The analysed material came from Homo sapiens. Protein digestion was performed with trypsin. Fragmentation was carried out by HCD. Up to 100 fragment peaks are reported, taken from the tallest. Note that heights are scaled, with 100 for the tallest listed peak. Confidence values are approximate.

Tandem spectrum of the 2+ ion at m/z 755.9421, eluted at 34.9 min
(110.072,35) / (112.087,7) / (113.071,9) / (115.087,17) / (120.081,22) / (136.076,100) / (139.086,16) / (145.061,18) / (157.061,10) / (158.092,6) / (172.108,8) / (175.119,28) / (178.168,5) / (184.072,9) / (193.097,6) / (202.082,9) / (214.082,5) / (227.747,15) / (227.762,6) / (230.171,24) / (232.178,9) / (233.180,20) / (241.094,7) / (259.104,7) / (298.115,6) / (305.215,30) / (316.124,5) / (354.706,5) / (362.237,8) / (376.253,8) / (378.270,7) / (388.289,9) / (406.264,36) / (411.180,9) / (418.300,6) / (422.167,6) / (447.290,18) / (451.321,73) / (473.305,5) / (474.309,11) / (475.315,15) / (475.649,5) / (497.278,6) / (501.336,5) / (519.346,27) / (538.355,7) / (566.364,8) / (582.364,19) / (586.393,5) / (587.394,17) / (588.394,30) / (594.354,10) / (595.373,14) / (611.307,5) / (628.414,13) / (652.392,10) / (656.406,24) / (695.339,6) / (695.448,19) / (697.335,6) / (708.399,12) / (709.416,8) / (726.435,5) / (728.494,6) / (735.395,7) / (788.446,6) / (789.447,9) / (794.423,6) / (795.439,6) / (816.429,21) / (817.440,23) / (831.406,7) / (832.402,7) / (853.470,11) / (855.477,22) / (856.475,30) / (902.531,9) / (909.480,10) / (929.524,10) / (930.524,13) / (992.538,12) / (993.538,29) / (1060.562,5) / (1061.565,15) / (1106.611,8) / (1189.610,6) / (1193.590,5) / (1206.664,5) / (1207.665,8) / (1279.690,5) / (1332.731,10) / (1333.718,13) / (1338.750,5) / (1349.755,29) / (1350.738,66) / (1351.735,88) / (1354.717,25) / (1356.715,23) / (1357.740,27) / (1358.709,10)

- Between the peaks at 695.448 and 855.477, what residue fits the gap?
  That is a gap of 160.029, so it matches cysteine (C) with carbamidomethylation (residue mass 160.031).

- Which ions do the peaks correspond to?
  110.07 → imm H
305.22 → whole tag
378.27 → a1
406.26 → b1
411.18 → internal LHC(cam)
451.32 → y1
501.34 → b2-H2O
519.35 → b2
582.36 → y2
628.41 → a3
656.41 → b3
695.45 → y3
788.45 → a4
816.43 → b4
855.48 → y4
929.52 → b5
992.54 → y5
1060.56 → b6

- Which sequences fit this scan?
  1) (tmtpro)-TLHC(cam)LMK(tmtpro) (confidence 99%)

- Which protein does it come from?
  Golgi apparatus protein 1 (GLG1, Q92896), residues 461 to 467.